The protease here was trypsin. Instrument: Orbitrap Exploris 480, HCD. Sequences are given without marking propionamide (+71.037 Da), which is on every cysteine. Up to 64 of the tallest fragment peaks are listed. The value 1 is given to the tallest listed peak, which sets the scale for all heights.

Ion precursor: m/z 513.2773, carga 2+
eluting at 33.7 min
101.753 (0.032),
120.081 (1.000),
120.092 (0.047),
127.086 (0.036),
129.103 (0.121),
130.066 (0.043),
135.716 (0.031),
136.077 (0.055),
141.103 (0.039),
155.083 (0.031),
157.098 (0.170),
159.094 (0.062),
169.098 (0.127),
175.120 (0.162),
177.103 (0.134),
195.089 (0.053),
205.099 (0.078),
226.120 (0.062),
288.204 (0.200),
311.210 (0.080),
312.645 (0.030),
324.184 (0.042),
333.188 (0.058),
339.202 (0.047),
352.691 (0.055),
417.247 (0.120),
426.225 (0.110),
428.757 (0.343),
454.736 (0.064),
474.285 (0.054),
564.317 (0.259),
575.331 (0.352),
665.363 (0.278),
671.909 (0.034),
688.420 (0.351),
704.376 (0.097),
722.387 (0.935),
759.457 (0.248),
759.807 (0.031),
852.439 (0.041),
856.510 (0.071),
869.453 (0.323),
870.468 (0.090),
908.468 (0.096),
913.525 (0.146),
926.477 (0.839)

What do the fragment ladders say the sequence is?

Converting the precursor at m/z 513.2773 (2+) to neutral mass gives 1024.540 Da.

Beginning at water plus a proton (19.018), read the y ions from the C-terminus:
y1 175.120: +156.102 = R
y2 288.204: +113.084 = L/I
y3 417.247: +129.043 = E
y4 564.317: +147.070 = F
y5 665.363: +101.046 = T
y6 722.387: +57.024 = G
y7 869.453: +147.066 = F
y8 926.477: +57.024 = G
The gap from the last y ion to the whole peptide (MH+) is 99.07, which corresponds to V

The spectrum matches VGFGTFEIR, whose calculated mass is 1024.534 Da. Note that the steps do not separate L from I.

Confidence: 99%
Ion assignments: [(120.081, "immonium F"), (722.387, "y6"), (926.477, "y8"), (869.453, "y7"), (665.363, "y5"), (564.317, "y4"), (288.204, "y2"), (157.098, "b2"), (175.120, "y1"), (177.103, "int GF-28"), (129.103, "a2"), (417.247, "y3"), (426.225, "y7-18^2+"), (704.376, "y6-18"), (908.468, "y8-18"), (205.099, "int GF"), (454.736, "y8-18^2+"), (333.188, "y5^2+"), (352.691, "y6-18^2+"), (324.184, "y5-18^2+")]